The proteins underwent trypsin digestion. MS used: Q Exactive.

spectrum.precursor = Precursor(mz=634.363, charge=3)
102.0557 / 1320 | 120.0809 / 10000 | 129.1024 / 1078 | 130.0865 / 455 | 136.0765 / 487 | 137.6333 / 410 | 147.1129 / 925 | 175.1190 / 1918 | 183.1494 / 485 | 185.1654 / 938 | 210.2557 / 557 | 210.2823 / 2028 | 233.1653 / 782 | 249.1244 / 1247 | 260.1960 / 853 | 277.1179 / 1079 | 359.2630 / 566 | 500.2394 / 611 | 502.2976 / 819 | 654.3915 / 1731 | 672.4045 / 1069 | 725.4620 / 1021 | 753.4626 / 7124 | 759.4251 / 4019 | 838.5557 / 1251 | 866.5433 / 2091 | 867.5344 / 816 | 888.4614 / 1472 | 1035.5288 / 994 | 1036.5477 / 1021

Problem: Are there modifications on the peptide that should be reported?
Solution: No.

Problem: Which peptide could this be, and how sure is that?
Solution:
#1 LIRDGVVIFEGEVDVLK (confidence 99%)

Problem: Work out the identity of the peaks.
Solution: y1 at 147.11, y2 at 260.20, y3 at 359.26, y7 at 759.43, y8 at 888.46, y9 at 1035.53, b6 at 654.39, b7 at 753.46, b8 at 866.54, y1-H2O at 129.10, y1-NH3 at 130.09, a7 at 725.46, int(FE-CO) at 249.12, int(FE) at 277.12, imm. E at 102.06, imm. F at 120.08